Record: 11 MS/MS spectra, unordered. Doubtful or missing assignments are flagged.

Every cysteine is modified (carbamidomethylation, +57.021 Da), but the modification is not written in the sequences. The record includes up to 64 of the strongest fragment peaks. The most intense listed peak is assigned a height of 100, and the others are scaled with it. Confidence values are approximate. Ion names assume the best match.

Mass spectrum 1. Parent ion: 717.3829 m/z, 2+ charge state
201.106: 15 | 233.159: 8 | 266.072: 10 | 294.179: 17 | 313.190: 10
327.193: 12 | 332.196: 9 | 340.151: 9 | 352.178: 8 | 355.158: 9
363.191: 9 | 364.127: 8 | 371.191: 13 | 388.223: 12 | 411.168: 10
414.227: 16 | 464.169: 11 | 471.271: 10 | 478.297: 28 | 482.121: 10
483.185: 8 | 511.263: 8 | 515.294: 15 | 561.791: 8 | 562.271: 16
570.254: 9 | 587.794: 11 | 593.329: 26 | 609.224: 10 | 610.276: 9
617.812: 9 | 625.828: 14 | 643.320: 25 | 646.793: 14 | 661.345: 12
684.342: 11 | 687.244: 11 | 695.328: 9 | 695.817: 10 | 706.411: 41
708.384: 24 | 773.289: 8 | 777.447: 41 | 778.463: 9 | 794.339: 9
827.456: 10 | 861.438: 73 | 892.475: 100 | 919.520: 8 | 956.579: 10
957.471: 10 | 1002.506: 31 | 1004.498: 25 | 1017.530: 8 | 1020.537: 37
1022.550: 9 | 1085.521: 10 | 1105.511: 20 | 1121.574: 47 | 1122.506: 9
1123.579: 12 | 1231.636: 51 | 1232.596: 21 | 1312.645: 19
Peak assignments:
892.475: y8
1231.636: y11-H2O
1121.574: y10
777.447: y7
706.411: y6
1020.537: y9
1002.506: y9-H2O
478.297: y4
593.329: y5
708.384: prec-H2O²⁺
1232.596: y11-NH3
294.179: y2
414.227: b4
371.191: internal ALDA
1123.579: b11-NH3
313.190: b3
332.196: internal ALF
Top candidate: LAQTQN[Deamidated]ALDALFK
Est. probability: 99%
Matched intensity: 47%; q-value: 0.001; Precursor neutral mass: 1432.751 Da

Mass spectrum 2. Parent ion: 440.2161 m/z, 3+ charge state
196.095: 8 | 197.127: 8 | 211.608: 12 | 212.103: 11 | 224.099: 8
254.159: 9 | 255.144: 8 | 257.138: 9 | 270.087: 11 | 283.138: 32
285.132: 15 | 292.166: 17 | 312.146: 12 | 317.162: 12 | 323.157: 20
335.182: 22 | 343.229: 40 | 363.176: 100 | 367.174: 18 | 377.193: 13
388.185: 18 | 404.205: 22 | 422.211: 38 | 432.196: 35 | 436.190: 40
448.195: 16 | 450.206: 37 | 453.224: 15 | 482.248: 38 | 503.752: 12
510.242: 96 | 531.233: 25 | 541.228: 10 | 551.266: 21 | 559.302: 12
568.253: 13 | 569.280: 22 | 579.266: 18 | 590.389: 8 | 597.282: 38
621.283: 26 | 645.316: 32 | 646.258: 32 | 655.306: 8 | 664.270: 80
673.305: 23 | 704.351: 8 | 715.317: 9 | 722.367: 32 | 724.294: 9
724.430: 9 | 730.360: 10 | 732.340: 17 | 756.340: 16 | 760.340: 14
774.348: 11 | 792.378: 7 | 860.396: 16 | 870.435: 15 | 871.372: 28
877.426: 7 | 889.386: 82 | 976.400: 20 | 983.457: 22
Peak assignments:
343.229: y3
422.211: a5
597.282: b6
450.206: b5
432.196: b5-H2O
722.367: y6
569.280: a6
976.400: b9
579.266: b6-H2O
732.340: a7
760.340: b7
559.302: y5
503.752: y8²⁺
704.351: y6-H2O
Top candidate: S[Dehydrated]GSVHFYTDPVK
Est. probability: 20%
Other candidates: SGS[Dehydrated]VHFYTDPVK (prob. 20%)
The peaks do not settle the modification site.
Precursor neutral mass: 1317.626 Da

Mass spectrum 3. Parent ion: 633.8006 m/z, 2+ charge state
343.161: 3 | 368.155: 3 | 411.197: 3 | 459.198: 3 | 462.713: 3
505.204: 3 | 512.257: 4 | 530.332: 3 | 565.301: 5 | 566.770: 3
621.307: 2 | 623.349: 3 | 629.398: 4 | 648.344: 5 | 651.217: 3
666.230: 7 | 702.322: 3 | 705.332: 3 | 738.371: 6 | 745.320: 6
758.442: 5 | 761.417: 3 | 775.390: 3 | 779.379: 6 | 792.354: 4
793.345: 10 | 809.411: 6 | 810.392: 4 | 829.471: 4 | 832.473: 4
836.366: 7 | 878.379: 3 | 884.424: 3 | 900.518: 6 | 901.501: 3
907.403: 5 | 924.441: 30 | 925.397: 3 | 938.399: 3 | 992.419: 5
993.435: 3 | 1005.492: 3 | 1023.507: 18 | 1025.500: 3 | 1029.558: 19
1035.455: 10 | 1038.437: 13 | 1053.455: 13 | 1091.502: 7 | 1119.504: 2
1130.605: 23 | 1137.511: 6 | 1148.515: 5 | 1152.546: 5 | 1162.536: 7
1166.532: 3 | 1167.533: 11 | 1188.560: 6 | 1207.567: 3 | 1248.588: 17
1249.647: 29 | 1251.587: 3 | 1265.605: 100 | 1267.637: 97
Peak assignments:
924.441: y9
1023.507: y10
666.230: b6
738.371: y7
809.411: y8
992.419: b9
907.403: y9-NH3
1152.546: y11
512.257: y10²⁺
878.379: b8
1005.492: y10-H2O
343.161: b3
Top candidate: NEVDADVINAGK + a sodium ion in place of a proton (+21.982 Da) (site open)
Est. probability: 90%
Precursor neutral mass: 1265.587 Da

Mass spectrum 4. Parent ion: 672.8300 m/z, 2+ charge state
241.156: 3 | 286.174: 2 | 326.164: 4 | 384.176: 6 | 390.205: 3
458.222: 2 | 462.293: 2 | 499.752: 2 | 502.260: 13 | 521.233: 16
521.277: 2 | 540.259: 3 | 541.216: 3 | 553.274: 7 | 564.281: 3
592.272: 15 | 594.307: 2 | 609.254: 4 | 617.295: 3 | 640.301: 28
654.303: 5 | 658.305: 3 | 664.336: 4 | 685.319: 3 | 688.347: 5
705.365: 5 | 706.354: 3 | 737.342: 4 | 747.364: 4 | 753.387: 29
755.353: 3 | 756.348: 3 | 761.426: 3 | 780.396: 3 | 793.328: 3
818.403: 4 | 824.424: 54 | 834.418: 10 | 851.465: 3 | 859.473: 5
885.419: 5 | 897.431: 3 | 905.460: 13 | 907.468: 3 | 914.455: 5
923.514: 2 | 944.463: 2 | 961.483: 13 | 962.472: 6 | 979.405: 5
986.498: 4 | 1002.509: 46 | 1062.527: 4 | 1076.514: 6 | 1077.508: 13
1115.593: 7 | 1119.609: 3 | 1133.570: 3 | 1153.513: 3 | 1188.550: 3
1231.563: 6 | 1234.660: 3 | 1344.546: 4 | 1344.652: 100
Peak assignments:
1344.652: prec
824.424: y7
753.387: y6
640.301: y5
521.233: b4
592.272: b5
961.483: y8
553.274: y4
384.176: b3
1076.514: y9
705.365: b6
390.205: y3
241.156: a2
564.281: a5
1153.513: b10-NH3
944.463: y8-NH3
Top candidate: [Delta:H(2)C(2)]-IEDHAISYTNR
Est. probability: 80%
Precursor neutral mass: 1343.645 Da

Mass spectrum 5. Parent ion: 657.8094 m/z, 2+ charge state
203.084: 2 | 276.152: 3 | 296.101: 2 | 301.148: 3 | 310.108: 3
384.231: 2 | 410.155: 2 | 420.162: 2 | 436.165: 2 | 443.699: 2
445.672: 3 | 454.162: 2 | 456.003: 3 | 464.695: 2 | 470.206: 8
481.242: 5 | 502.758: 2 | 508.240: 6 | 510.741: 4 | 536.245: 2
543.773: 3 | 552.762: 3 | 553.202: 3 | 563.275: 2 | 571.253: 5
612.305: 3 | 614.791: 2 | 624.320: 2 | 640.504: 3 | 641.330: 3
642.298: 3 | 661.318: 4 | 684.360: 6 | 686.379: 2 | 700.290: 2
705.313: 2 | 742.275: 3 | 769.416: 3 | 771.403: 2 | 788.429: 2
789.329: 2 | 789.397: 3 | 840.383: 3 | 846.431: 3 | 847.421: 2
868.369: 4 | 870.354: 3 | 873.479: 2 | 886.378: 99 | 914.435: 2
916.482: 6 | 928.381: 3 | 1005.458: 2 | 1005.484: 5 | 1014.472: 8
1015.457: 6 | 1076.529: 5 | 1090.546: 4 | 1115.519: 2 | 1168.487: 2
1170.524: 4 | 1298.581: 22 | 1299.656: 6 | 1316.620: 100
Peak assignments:
886.378: y7
470.206: y3
1014.472: y8
571.253: y4
868.369: y7-H2O
301.148: b3
789.329: y6
443.699: y7²⁺
1005.458: b9
Top candidate: SNVKPSMTCYK
Est. probability: 99%
Matched intensity: 32%; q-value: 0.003; Precursor neutral mass: 1313.604 Da

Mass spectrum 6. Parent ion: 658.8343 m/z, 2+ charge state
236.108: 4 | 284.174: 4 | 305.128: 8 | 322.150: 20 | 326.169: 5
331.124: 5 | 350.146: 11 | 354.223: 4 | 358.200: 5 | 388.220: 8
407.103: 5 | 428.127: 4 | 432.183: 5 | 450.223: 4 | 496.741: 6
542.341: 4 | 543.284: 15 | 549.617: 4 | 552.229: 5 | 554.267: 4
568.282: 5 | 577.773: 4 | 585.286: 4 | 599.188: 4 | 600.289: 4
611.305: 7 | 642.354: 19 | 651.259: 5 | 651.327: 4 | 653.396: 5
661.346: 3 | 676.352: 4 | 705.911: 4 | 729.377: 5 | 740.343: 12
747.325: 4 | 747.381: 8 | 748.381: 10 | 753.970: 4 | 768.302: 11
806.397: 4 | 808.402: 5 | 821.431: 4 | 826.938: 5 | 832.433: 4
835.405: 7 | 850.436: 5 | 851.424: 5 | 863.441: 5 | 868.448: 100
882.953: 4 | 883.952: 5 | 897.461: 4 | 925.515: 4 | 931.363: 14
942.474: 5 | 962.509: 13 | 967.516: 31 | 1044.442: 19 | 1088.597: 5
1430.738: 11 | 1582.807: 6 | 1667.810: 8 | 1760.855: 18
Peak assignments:
868.448: y8
967.516: y9
322.150: a2
642.354: y6
543.284: y5
350.146: b2
326.169: internal VPE
850.436: y8-H2O
851.424: y8-NH3
585.286: internal PEVTGT
284.174: y2
Top candidate: WYVPEVTGTHK
Est. probability: 99%
Matched intensity: 40%; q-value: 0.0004; Precursor neutral mass: 1315.654 Da

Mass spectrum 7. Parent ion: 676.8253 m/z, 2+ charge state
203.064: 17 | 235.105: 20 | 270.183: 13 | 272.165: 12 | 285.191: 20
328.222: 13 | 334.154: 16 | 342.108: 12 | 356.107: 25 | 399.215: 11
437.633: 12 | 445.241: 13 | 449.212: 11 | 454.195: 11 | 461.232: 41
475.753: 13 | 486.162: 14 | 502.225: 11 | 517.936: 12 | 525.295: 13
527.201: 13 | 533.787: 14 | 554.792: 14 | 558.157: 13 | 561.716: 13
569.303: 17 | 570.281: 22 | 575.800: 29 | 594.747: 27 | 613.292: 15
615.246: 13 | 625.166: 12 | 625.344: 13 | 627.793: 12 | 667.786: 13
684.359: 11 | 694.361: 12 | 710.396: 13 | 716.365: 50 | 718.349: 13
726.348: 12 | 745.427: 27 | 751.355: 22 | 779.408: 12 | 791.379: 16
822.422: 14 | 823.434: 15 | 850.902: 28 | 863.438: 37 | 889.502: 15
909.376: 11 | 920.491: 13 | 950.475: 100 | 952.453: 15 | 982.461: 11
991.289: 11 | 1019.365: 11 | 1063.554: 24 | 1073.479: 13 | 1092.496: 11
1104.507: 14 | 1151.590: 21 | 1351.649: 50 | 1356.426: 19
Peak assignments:
950.475: y8
716.365: y6
863.438: y7
575.800: y10²⁺
1063.554: y9
203.064: b2
569.303: y5
Top candidate: SDSISFFHGVEK
Est. probability: 99%
Matched intensity: 23%; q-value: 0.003; Precursor neutral mass: 1351.636 Da

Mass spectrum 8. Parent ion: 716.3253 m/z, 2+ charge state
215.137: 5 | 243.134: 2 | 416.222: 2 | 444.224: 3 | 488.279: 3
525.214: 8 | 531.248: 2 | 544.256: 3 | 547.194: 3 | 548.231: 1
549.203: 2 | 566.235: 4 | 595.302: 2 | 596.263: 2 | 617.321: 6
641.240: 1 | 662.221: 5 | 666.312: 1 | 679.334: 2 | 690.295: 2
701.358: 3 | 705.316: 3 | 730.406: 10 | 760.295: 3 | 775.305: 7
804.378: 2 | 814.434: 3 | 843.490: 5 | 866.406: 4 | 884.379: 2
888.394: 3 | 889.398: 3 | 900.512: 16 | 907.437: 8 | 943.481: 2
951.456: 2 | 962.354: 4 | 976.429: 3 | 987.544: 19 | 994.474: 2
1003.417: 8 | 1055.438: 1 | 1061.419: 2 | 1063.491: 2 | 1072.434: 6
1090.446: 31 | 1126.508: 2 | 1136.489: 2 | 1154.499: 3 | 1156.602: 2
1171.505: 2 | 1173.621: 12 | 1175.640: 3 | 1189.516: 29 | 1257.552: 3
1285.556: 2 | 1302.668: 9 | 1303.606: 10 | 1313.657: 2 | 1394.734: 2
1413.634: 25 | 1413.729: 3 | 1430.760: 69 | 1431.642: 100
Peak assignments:
1431.642: prec
1090.446: y9
1189.516: y10
1003.417: y8
907.437: b8
525.214: y4
775.305: y6
1072.434: y9-H2O
215.137: a2
662.221: y5
1154.499: b10
889.398: y7+i
888.394: y7
544.256: b5
243.134: b2
1126.508: a10
994.474: b9
1136.489: b10-H2O
1171.505: y10-H2O
Top candidate: EIVSDLIDSCMK with a sodium ion in place of a proton (+21.982 Da); the site is not settled
Est. probability: 90%
Precursor neutral mass: 1430.636 Da

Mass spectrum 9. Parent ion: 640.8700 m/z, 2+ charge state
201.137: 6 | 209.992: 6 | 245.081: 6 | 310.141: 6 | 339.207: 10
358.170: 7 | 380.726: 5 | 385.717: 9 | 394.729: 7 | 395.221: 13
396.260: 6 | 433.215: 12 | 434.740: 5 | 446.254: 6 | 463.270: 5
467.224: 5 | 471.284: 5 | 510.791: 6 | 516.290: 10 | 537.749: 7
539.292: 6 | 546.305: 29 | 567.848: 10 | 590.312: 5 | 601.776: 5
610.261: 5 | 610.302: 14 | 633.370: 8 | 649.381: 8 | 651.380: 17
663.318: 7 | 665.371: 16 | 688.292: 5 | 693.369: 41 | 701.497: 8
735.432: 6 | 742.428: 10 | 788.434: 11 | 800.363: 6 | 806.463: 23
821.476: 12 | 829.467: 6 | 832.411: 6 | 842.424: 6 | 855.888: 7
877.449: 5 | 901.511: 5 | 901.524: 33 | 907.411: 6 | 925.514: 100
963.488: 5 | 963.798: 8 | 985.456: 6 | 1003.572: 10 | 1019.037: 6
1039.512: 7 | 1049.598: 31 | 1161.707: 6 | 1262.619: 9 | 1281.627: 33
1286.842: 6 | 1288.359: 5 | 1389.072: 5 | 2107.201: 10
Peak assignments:
925.514: y8
693.369: internal PPTHLF
901.524: b8
546.305: internal PPTHL
651.380: b6
788.434: b7
339.207: b3-NH3
516.290: b9-NH3²⁺
385.717: b7-H2O²⁺
633.370: b6-H2O
394.729: b7²⁺
463.270: y8²⁺
Top candidate: NLKPPTHLFLT
Est. probability: 40%
Precursor neutral mass: 1279.725 Da

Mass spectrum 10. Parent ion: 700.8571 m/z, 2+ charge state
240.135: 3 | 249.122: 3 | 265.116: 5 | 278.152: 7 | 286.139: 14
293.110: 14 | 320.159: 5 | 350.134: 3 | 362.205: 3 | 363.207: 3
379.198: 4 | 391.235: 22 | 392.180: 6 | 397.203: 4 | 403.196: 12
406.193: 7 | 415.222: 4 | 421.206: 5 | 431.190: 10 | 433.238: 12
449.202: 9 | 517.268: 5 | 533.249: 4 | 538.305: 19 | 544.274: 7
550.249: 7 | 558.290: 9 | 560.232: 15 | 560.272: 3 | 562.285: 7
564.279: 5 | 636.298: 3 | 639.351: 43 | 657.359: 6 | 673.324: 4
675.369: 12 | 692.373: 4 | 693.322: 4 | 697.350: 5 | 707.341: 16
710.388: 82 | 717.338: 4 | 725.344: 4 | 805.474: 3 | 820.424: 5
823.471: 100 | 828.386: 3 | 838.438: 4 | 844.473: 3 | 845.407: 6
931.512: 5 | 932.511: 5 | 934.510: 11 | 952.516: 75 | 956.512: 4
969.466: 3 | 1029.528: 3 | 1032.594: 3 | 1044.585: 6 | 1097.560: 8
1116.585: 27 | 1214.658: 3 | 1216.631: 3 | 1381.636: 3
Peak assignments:
823.471: y7
710.388: y6
952.516: y8
639.351: y5
391.235: y3
538.305: y4
560.232: b5-H2O
293.110: internal YE
286.139: b3
934.510: y8-H2O
431.190: b4-H2O
558.290: y9²⁺
449.202: b4
1097.560: y9-H2O
406.193: internal YEL
278.152: y2
392.180: internal VYE
845.407: b8-H2O
421.206: a4
320.159: internal GVY
265.116: internal YE-CO
692.373: y6-H2O
362.205: internal TFL
249.122: internal TF
Top candidate: EGVYELATFLMK
Est. probability: 99%
Matched intensity: 68%; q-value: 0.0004; Precursor neutral mass: 1399.700 Da

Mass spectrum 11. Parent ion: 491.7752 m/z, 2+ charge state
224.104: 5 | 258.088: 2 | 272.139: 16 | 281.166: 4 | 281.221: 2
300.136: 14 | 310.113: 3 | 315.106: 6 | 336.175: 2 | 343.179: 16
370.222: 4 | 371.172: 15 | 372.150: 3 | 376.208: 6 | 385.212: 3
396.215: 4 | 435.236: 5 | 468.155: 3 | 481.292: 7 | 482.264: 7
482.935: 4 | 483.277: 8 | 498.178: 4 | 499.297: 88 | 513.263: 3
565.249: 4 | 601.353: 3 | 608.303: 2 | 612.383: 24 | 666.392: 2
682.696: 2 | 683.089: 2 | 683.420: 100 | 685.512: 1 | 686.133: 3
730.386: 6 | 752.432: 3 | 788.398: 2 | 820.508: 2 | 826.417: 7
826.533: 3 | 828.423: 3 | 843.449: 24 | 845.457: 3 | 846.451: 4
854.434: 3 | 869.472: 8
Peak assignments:
683.420: y6
499.297: y4
612.383: y5
272.139: a3
343.179: a4
371.172: b4
300.136: b3
481.292: y4-H2O
482.264: y4-NH3
752.432: y7
666.392: y6-NH3
Top candidate: VMS[Dehydrated]AISKHK
Est. probability: 80%
Precursor neutral mass: 981.536 Da

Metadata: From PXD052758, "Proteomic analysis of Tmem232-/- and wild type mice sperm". Species: Mus musculus. The study asks how loss of the transmembrane protein TMEM232 causes immotile, malformed sperm and male infertility in mice. Sperm from caudal epididymides of three Tmem232 knockout and three wild-type adult mice were compared by TMT-labelled quantitative proteomics. Sperm lysed in 8 M urea with protease inhibitors, sonicated, BCA-quantified, trypsin-digested, TMT-labelled; UPLC coupled to timsTOF Pro; MaxQuant search against UniProt mouse. Digestion protease: trypsin. MS used: timsTOF Pro. Charge deconvolution was applied to those fragments whose charge was readable.